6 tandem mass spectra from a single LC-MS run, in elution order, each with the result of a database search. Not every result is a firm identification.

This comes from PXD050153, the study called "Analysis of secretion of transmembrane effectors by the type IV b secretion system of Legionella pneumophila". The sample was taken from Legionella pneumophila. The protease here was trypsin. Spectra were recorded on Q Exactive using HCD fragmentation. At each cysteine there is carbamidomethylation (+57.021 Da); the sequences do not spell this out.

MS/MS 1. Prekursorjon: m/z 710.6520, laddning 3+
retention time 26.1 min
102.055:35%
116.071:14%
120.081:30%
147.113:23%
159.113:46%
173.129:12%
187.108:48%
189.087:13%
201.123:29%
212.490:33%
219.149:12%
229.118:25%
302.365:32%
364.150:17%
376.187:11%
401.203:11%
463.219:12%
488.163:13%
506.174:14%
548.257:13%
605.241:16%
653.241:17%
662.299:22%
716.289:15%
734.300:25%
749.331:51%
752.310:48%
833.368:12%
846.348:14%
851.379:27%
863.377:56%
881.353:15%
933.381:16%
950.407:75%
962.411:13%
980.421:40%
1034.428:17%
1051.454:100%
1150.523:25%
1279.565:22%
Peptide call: VSSDSEFVEVTSNSNEE[+14.0157]EK
Conf.: 45%
Close rivals: VSSDSEFVEVTSNSNEEE[+14.0157]K (45%)
From protein: Small ribosomal subunit protein uS2 (rpsB, Q5ZUS8)
Peak annotations (top candidate): 102.06 -> immonium E | 120.08 -> immonium F | 147.11 -> y1 | 159.11 -> a2 | 173.13 -> internal-VT-CO | 187.11 -> b2 | 189.09 -> internal-TS | 201.12 -> internal-VT | 229.12 -> internal-VE | 364.15 -> internal-SEF | 376.19 -> internal-EFV | 401.20 -> y3-H2O | 463.22 -> internal-SEFV | 548.26 -> y4 | 605.24 -> b6 | 662.30 -> y5 | 734.30 -> b7-H2O | 749.33 -> y6 | 752.31 -> b7 | 833.37 -> b8-H2O | 846.35 -> y7-NH3 | 851.38 -> b8 | 863.38 -> y7 | 933.38 -> y8-NH3 | 950.41 -> y8 | 962.41 -> b9-H2O | 980.42 -> b9 | 1034.43 -> y9-NH3 | 1051.45 -> y9 | 1150.52 -> y10 | 1279.57 -> y11

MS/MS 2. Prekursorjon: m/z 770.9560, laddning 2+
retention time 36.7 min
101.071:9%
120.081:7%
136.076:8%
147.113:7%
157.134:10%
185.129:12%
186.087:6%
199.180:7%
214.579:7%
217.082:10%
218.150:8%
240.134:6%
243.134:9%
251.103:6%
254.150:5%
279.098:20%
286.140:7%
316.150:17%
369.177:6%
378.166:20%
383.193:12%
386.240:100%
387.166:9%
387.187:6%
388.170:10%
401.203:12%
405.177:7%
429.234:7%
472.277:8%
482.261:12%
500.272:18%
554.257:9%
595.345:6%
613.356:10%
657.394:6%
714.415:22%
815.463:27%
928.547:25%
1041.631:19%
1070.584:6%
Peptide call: ALSQ[+0.9840]VILTGSAIPAAK
Conf.: 99%
Precursor mass error: +6.6 ppm; Matched intensity: 69%; Bonds covered: 10 of 15
Peak annotations: 147.11 -> y1 | 157.13 -> a2 | 185.13 -> b2 | 217.08 -> internal-SQ[+0.9840] | 218.15 -> y2 | 240.13 -> internal-PAA | 254.15 -> b3-H2O | 316.15 -> internal-SQ[+0.9840]V | 383.19 -> b4-H2O | 386.24 -> y4 | 401.20 -> b4 | 429.23 -> internal-LSQ[+0.9840]V | 472.28 -> a5 | 482.26 -> b5-H2O | 500.27 -> b5 | 595.35 -> b6-H2O | 613.36 -> b6 | 657.39 -> y7 | 714.42 -> y8 | 815.46 -> y9 | 928.55 -> y10 | 1041.63 -> y11

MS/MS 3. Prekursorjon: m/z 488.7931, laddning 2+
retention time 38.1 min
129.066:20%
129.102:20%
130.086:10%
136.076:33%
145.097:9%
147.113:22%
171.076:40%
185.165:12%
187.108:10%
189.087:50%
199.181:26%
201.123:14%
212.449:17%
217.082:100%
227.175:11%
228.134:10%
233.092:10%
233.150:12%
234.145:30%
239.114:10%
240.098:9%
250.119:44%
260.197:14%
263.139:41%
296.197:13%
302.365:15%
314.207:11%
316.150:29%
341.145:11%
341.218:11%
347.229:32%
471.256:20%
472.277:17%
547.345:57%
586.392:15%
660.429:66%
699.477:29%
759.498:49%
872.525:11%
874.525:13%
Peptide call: TDVLSILSK with an M+1 precursor
Conf.: 99%
Matched intensity: 57%; Bonds covered: 7 of 8
Peak annotations: 129.10 -> y1-H2O | 130.09 -> y1-NH3 | 147.11 -> y1 | 189.09 -> a2 | 199.18 -> internal-IL-CO | 201.12 -> internal-LS | 217.08 -> b2 | 227.18 -> internal-IL | 234.15 -> y2 | 296.20 -> internal-LSI-H2O | 314.21 -> internal-LSI | 316.15 -> b3 | 347.23 -> y3 | 547.35 -> y5 | 660.43 -> y6 | 759.50 -> y7 | 874.53 -> y8

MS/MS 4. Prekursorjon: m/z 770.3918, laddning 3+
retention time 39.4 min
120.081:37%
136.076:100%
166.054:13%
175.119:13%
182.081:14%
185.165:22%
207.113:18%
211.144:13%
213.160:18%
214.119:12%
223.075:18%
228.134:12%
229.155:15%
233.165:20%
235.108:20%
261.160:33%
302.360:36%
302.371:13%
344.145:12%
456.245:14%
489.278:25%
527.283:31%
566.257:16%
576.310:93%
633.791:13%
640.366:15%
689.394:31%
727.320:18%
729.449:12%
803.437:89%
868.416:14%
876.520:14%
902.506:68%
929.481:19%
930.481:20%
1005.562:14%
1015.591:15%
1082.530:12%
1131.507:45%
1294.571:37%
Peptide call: LGDRPAFDGSDYIVNISSINR
Conf.: 90%
Precursor mass error: +3.8 ppm; Matched intensity: 60%; Bonds covered: 8 of 20; From protein: UPF0422 protein lpg2959 (lpg2959, Q5ZRC3)
Peak annotations: 120.08 -> immonium F | 136.08 -> immonium Y | 175.12 -> y1 | 185.17 -> internal-IV-CO | 213.16 -> internal-IV | 214.12 -> internal-VN | 228.13 -> internal-NI | 489.28 -> y4 | 566.26 -> b11++ | 576.31 -> y5 | 689.39 -> y6 | 803.44 -> y7 | 902.51 -> y8 | 1015.59 -> y9 | 1131.51 -> b11 | 1294.57 -> b12

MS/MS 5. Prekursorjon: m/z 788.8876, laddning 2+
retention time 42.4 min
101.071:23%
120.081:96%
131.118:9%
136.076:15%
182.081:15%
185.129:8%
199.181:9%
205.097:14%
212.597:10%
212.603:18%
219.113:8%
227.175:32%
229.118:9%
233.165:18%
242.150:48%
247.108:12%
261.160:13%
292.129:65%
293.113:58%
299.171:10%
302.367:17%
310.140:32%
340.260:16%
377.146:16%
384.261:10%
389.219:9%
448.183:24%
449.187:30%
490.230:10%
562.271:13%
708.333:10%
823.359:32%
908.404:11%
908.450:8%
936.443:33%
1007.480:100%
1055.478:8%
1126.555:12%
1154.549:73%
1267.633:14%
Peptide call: VELNHDDIAFLQY
Conf.: 99%
Precursor mass error: +2.4 ppm; Matched intensity: 72%; Bonds covered: 8 of 12
Peak annotations: 101.07 -> immonium Q | 120.08 -> immonium F | 136.08 -> immonium Y | 182.08 -> y1 | 185.13 -> internal-IA | 219.11 -> internal-AF | 229.12 -> b2 | 233.17 -> internal-FL-CO | 242.15 -> internal-LQ | 261.16 -> internal-FL | 292.13 -> y2-H2O | 293.11 -> y2-NH3 | 310.14 -> y2 | 389.22 -> internal-FLQ | 708.33 -> b6 | 823.36 -> b7 | 908.45 -> a8 | 936.44 -> b8 | 1007.48 -> b9 | 1126.56 -> a10 | 1154.55 -> b10 | 1267.63 -> b11

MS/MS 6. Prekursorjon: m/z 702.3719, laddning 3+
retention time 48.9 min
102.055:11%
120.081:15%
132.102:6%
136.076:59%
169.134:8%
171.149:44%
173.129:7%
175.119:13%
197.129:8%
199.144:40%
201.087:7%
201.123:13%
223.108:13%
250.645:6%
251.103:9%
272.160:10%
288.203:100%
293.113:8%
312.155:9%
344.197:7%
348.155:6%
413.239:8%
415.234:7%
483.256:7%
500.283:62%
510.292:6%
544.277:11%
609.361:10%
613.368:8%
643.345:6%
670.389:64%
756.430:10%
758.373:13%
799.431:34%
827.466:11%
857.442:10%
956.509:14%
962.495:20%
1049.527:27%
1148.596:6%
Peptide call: VVVDPVFAEVSYEGIPDIR with an M+1 precursor
Conf.: 99%
Matched intensity: 92%; Bonds covered: 15 of 18
Peak annotations: 102.06 -> immonium E | 120.08 -> immonium F | 136.08 -> immonium Y | 169.13 -> internal-PV-CO | 171.15 -> a2 | 175.12 -> y1 | 197.13 -> internal-PV | 199.14 -> b2 | 201.09 -> internal-AE | 223.11 -> internal-SY-CO | 250.65 -> y4++ | 251.10 -> internal-SY | 288.20 -> y2 | 293.11 -> internal-YE | 312.16 -> internal-VDP | 344.20 -> internal-PVF | 348.16 -> internal-FAE | 413.24 -> b4 | 415.23 -> internal-PVFA | 483.26 -> y4-NH3 | 500.28 -> y4 | 510.29 -> b5 | 544.28 -> internal-PVFAE | 609.36 -> b6 | 613.37 -> y5 | 643.35 -> internal-PVFAEV | 670.39 -> y6 | 756.43 -> b7 | 799.43 -> y7 | 827.47 -> b8 | 956.51 -> b9 | 962.50 -> y8 | 1049.53 -> y9 | 1148.60 -> y10